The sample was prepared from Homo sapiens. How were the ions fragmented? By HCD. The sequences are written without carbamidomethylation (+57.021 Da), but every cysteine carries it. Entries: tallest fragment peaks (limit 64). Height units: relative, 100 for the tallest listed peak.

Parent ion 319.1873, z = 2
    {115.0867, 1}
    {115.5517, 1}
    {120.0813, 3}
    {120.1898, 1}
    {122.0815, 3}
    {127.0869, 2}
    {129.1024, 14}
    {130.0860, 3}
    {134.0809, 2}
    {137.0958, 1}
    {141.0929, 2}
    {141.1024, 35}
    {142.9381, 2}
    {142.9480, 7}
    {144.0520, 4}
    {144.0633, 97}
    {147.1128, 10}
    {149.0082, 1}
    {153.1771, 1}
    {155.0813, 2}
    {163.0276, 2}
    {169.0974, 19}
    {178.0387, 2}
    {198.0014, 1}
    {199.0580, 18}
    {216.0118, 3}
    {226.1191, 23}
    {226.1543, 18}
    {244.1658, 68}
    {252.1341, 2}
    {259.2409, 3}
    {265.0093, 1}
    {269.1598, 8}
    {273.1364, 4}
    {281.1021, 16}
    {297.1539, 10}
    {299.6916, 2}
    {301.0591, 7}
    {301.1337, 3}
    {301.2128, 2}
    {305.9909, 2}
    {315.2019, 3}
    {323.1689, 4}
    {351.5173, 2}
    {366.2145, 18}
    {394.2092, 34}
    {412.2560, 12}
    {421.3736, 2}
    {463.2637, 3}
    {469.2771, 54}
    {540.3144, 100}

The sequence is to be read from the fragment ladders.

The precursor sits at m/z 319.1873 with charge 2+, so the neutral mass is 636.360 Da.

y series, reading in from the C-terminus, initial value water plus a proton (19.018):
y1 147.1128: +128.0950 = K
y2 244.1658: +97.0530 = P
y3 315.2019: +71.0361 = A
y4 412.2560: +97.0541 = P
y5 469.2771: +57.0211 = G
y6 540.3144: +71.0373 = A
Going from the last y ion to the whole peptide (MH+): 97.05 = P

The b series goes from the N-terminus, and its starting value is a proton (1.007):
b2 169.0974: +168.0901 = a gap that may be A + P (this step gives no order)
b3 226.1191: +57.0217 = G
b4 323.1689: +97.0498 = P
b5 394.2092: +71.0403 = A
Delta mass, final b ion to full peptide (MH+ minus water): 225.15 = a gap that may be K + P (this step gives no order)

The peptide PAGPAPK is the match, with a theoretical mass of 636.360 Da.

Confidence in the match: 99%
What each peak is: 147.1128: y1, 244.1658: y2, 315.2019: y3, 412.2560: y4, 469.2771: y5, 540.3144: y6, 169.0974: b2, 226.1191: b3, 323.1689: b4, 394.2092: b5, 129.1024: y1-H2O, 130.0860: y1-NH3, 226.1543: y2-H2O, 141.1024: a2, 366.2145: a5, 127.0869: int GP-CO, 155.0813: int GP, 297.1539: int AGPA